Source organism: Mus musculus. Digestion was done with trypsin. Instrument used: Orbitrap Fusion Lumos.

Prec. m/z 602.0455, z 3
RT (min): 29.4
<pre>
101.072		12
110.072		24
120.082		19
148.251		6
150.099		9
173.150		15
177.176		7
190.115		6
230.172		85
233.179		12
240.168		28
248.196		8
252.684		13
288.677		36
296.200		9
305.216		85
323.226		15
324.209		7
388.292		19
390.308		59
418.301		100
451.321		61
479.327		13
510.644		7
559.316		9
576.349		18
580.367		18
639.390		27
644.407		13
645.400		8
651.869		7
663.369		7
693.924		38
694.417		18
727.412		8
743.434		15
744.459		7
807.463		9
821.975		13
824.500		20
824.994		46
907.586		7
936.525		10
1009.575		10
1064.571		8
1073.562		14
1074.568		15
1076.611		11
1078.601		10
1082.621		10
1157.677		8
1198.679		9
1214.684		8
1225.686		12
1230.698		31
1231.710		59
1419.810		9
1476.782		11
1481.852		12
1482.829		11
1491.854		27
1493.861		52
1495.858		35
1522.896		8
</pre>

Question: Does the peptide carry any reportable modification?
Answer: Yes. To report: a TMTpro tag on the N-terminus, a TMTpro tag on K4 and a TMTpro tag on K7.

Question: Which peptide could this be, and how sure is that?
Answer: [+304.2071]-LPNK[+304.2071]YEK[+304.2071] 0.98

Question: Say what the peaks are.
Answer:
m/z 305.22: whole tag
m/z 390.31: a1
m/z 418.30: b1
m/z 451.32: y1
m/z 580.37: y2
m/z 644.41: int. PNK[+304.2071]
m/z 645.40: y5++
m/z 693.92: y6++
m/z 743.43: y3
m/z 936.53: int. PNK[+304.2071]YE